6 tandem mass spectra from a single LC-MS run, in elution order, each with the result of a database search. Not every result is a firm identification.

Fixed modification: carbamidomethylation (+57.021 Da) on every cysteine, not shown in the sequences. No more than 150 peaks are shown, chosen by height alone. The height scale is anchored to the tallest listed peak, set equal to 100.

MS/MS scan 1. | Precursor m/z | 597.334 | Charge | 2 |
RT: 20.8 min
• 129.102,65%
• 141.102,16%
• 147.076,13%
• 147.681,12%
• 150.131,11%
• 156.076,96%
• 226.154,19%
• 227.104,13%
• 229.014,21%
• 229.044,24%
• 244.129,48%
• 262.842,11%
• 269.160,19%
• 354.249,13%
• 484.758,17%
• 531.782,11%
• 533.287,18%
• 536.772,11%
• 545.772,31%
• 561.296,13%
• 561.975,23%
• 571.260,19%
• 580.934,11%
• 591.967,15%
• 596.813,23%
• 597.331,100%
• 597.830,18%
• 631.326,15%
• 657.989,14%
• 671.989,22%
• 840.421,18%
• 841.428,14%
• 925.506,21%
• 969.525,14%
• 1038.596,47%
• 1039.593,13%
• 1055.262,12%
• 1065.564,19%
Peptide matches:
1) KPKGQN[Deamidated]SLALH (likely)
2) KPKGQ[Deamidated]NSLALH (long shot)
These differ only in where the modification sits.
Species: Homo sapiens
Measured neutral mass: 1192.653 Da
Ions assigned for the leading candidate: 156.076 is y1+, 269.160 is y2+, 840.421 is y8+, 484.758 is y9++, 1065.564 is y10+, 533.287 is y10++, 226.154 is b2+, 354.249 is b3+, 925.506 is b9+, 1038.596 is b10+, 597.331 is prec++, 597.830 is prec++ M+1, 841.428 is y8+ M+1, 1039.593 is b10+ M+1

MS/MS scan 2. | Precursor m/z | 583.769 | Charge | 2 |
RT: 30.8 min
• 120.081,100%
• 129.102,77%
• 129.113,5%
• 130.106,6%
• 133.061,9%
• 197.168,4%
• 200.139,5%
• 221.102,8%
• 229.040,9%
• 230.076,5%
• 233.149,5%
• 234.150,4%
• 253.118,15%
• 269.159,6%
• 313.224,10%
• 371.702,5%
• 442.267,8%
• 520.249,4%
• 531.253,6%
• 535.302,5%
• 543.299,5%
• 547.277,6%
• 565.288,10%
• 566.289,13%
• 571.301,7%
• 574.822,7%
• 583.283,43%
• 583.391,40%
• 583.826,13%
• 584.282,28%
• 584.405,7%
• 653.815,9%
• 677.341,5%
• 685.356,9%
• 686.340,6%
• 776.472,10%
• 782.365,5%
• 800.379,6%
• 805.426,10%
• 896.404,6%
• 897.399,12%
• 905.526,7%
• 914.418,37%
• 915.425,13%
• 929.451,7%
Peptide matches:
1) KAIEEN[Deamidated]NNFS (long shot)
2) KAIEENN[Deamidated]NFS (long shot)
3) KALEENN[Deamidated]NFS (long shot)
Measured neutral mass: 1165.523 Da
Ions assigned for the leading candidate: 253.118 is y2+, 200.139 is b2+, 313.224 is b3+, 442.267 is b4+, 571.301 is b5+, 686.340 is b6+, 800.379 is b7+, 914.418 is b8+, 531.253 is b9++, 782.365 is b7-H2O+, 896.404 is b8-H2O+, 897.399 is b8-NH3+, 230.076 is internal-N[Deamidated]N, 120.081 is imm F, 915.425 is b8+ M+1

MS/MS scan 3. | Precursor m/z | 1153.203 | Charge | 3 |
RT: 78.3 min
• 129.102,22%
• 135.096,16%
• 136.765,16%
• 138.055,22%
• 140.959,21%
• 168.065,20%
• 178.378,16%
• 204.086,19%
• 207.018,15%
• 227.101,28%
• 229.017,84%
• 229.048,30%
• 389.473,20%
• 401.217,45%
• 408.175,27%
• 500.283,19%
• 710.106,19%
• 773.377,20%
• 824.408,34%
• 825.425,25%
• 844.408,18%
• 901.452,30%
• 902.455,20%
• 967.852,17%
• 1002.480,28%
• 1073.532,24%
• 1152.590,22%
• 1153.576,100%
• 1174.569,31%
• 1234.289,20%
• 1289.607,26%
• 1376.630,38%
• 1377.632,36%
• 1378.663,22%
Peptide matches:
1) KSGAWFFGSGPQQTSQDGTLSDTATGAGSEVPRE selected as M+1 (very likely)
Molecular formula: C147H222N42O55
Species: Homo sapiens
Measured neutral mass: 3456.587 Da (M+1 peak)
Ions assigned: 401.217 is y3+, 500.283 is y4+, 773.377 is y7+, 844.408 is y8+, 901.452 is y9+, 1002.480 is y10+, 1073.532 is y11+, 1174.569 is y12+, 1289.607 is y13+, 1376.630 is y14+, 824.408 is b7+, 1378.663 is b13+, 902.455 is y9+ M+1, 1377.632 is y14+ M+1

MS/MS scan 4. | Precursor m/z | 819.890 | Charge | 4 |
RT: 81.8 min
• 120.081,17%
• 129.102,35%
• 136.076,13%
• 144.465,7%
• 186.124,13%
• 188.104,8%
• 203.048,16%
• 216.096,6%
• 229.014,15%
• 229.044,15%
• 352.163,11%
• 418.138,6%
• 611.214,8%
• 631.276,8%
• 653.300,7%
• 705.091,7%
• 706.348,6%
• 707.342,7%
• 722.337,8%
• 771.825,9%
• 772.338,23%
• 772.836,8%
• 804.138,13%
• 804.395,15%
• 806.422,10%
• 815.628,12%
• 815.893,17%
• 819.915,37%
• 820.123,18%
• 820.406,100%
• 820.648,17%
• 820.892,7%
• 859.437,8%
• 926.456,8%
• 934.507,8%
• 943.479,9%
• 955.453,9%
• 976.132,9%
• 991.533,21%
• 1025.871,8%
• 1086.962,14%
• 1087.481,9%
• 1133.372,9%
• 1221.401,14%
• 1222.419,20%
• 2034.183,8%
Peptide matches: unassigned
Measured neutral mass: 3275.531 Da

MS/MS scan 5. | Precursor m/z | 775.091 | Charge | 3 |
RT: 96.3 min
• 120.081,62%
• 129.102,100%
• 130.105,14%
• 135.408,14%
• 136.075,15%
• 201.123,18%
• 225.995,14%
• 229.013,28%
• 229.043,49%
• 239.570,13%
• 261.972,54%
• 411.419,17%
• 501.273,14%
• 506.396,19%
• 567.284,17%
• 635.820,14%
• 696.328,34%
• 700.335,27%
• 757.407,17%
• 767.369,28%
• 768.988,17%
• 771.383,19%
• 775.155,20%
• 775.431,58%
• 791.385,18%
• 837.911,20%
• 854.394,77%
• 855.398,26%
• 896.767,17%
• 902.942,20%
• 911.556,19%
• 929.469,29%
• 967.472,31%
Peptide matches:
1) KLLLQVESLTTELSAERSFSA selected as M+1 (very likely)
Molecular formula: C102H172N26O35
Species: Homo sapiens
Measured neutral mass: 2322.251 Da (M+1 peak)
Ions assigned: 567.284 is y5+, 696.328 is y6+, 767.369 is y7+, 854.394 is y8+, 967.472 is y9+, 911.556 is b8+, 120.081 is imm F, 855.398 is y8+ M+1

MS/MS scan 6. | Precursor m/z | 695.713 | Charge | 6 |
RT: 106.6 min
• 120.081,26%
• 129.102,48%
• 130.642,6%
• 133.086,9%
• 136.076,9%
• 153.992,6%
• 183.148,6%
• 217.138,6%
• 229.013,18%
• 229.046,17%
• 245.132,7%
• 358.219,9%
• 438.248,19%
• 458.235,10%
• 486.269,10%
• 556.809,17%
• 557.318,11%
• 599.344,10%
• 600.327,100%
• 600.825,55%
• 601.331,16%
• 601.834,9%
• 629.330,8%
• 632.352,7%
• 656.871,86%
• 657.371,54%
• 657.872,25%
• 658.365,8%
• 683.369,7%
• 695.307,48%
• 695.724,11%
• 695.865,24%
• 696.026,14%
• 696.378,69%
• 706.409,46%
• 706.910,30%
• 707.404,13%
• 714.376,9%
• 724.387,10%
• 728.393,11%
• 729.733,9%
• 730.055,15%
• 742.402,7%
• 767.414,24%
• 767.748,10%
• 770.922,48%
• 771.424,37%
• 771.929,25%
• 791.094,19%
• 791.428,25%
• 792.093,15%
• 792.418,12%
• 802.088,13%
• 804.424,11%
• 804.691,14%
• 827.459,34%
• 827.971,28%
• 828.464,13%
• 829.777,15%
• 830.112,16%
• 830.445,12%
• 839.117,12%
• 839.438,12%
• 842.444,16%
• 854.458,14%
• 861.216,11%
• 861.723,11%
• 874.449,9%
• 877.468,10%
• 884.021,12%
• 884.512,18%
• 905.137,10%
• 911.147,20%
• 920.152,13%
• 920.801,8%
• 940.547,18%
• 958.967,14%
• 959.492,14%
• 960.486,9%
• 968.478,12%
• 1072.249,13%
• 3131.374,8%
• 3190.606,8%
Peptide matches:
1) KAGTQIENIEEDFRDGLKLMLLLEVISGERLAKPERG selected as M+1 (very likely)
Molecular formula: C182H307N51O58S
Species: Homo sapiens
Measured neutral mass: 4168.234 Da (M+1 peak)
Ions assigned: 458.235 is y4+, 556.809 is y10++, 600.327 is y11++, 656.871 is y12++, 438.248 is y12+++, 706.409 is y13++, 770.922 is y14++, 827.459 is y15++, 884.021 is y16++, 940.547 is y17++, 486.269 is b5+, 599.344 is b6+, 728.393 is b7+, 842.444 is b8+, 958.967 is b17++, 839.117 is b22+++, 120.081 is b3-H2O++, 217.138 is internal-LM-CO, 245.132 is internal-LM, 600.825 is y11++ M+1, 601.331 is y11++ M+2, 601.834 is y11++ M+3, 657.371 is y12++ M+1, 657.872 is y12++ M+2, 706.910 is y13++ M+1, 771.424 is y14++ M+1, 771.929 is y14++ M+2

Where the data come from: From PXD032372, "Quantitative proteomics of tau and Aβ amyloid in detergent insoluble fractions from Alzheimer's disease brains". Organism(s): Homo sapiens. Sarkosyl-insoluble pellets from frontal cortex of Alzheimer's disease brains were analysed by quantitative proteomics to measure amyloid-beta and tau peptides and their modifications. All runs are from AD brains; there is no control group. Conditions of this sample: material: frontal cortex; clinical group: Alzheimer's disease. Protein digestion was performed with Lys-N. Fragmentation was carried out by HCD, with Orbitrap Eclipse as the instrument.